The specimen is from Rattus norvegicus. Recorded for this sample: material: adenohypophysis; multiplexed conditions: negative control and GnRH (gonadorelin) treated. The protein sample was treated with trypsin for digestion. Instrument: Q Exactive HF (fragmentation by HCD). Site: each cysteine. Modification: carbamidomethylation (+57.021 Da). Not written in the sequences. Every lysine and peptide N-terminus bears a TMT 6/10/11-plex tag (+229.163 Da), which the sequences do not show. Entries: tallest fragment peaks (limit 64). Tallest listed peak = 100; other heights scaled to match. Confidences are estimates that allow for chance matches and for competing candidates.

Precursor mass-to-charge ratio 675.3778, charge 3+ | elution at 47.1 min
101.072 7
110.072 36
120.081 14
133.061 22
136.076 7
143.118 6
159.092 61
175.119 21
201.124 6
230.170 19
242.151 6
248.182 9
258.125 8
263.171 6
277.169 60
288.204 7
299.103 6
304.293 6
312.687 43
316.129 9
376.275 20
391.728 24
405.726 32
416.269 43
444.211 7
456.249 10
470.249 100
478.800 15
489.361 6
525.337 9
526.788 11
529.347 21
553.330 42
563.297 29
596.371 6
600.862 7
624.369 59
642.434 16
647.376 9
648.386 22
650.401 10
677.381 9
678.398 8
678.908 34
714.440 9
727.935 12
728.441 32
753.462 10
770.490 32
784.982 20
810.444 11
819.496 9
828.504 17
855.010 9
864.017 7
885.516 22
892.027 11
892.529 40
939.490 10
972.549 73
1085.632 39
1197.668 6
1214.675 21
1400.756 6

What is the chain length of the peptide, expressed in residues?
15 residues.

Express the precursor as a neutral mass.
The neutral mass is 2023.112 Da, from (m/z − 1.00728) × 3.

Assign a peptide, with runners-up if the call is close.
{"SVHAWEISDQLLQIR": "very strong, 99%"}

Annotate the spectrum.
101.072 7 Q immonium
110.072 36 H immonium
120.081 14 unassigned
133.061 22 unassigned
136.076 7 unassigned
143.118 6 unassigned
159.092 61 W immonium
175.119 21 y1
201.124 6 internal IS
230.170 19 tag ion
242.151 6 internal QL
248.182 9 unassigned
258.125 8 internal AW
263.171 6 unassigned
277.169 60 b3^2+
288.204 7 y2
299.103 6 unassigned
304.293 6 unassigned
312.687 43 b4^2+
316.129 9 internal WE
376.275 20 unassigned
391.728 24 unassigned
405.726 32 b5^2+
416.269 43 b2
444.211 7 internal ISDQ
456.249 10 unassigned
470.249 100 b6^2+
478.800 15 unassigned
489.361 6 unassigned
525.337 9 a3
526.788 11 b7^2+
529.347 21 y4
553.330 42 b3
563.297 29 unassigned
596.371 6 a4
600.862 7 unassigned
624.369 59 b4
642.434 16 y5
647.376 9 unassigned
648.386 22 unassigned
650.401 10 unassigned
677.381 9 unassigned
678.398 8 unassigned
678.908 34 unassigned
714.440 9 unassigned
727.935 12 unassigned
728.441 32 unassigned
753.462 10 y6-17
770.490 32 y6
784.982 20 unassigned
810.444 11 b5
819.496 9 unassigned
828.504 17 unassigned
855.010 9 unassigned
864.017 7 unassigned
885.516 22 y7
892.027 11 unassigned
892.529 40 unassigned
939.490 10 b6
972.549 73 y8
1085.632 39 y9
1197.668 6 unassigned
1214.675 21 y10
1400.756 6 y11

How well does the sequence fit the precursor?
Calc. m/z 675.3757, error +3.1 ppm.

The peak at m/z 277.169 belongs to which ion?
m/z 277.169, ion b3^2+, the first 3 residues (SVH), charge 2+.

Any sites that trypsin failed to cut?
No missed sites.